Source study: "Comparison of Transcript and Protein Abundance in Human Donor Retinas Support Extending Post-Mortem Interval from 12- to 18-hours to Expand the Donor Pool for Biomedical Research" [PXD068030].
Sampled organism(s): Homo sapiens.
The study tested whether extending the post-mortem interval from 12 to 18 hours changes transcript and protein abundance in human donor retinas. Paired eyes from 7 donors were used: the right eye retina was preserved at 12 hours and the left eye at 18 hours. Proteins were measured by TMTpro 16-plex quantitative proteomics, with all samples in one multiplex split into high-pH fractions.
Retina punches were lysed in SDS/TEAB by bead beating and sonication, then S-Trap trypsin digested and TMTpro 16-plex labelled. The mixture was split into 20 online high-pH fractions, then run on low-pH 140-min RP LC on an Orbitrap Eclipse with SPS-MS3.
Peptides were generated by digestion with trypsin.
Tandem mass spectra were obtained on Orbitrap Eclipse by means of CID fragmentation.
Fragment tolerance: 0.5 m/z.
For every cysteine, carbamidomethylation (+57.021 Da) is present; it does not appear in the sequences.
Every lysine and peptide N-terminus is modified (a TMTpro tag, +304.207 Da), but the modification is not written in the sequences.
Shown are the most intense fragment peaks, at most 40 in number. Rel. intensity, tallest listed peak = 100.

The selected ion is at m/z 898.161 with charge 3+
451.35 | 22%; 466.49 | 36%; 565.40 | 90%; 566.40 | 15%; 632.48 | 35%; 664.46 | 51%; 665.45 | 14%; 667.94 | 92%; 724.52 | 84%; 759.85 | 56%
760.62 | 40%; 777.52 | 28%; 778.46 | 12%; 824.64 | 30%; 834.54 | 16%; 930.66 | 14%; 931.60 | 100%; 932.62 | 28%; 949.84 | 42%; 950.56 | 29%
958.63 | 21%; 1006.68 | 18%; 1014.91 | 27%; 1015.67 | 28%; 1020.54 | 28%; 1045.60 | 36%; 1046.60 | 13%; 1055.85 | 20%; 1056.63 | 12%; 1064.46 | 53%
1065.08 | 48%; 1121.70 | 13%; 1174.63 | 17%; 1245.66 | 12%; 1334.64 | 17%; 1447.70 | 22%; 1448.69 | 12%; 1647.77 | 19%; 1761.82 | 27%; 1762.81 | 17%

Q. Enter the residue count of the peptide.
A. 20 residues.

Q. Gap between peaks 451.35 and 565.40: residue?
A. That is a gap of 114.05, so it matches asparagine (N) (residue mass 114.04).

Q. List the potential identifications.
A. SGEVTEINEALAENPGLVNK (0.99)

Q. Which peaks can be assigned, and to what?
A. y(6) at 931.60, b(10)²⁺ at 667.94, y(2) at 565.40, b(11)²⁺ at 724.52, b(12)²⁺ at 759.85, b(18)²⁺ at 1064.46, y(3) at 664.46, y(6)²⁺ at 466.49, y(7) at 1045.60, b(9)²⁺ at 632.48, b(13)²⁺ at 824.64, y(4) at 777.52, b(7) at 1020.54, y(6) M+1 at 932.62, b(14) at 1761.82, b(17)²⁺ at 1014.91, y(1) at 451.35, b(11) at 1447.70, b(16)²⁺ at 958.63, b(18)-H2O²⁺ at 1055.85, b(13) at 1647.77, b(10) at 1334.64, y(8) at 1174.63, b(14) M+1 at 1762.81, y(5) at 834.54, y(2) M+1 at 566.40, y(3) M+1 at 665.45, y(7) M+1 at 1046.60, b(19)²⁺ at 1121.70, b(11) M+1 at 1448.69, y(9) or b(9)-H2O at 1245.66

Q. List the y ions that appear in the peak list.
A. y1, y2, y3, y4, y5, y6, y7 and y8.

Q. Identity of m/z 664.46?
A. The ion y(3) accounts for m/z 664.46: the last 3 residues (VNK), charge 1+.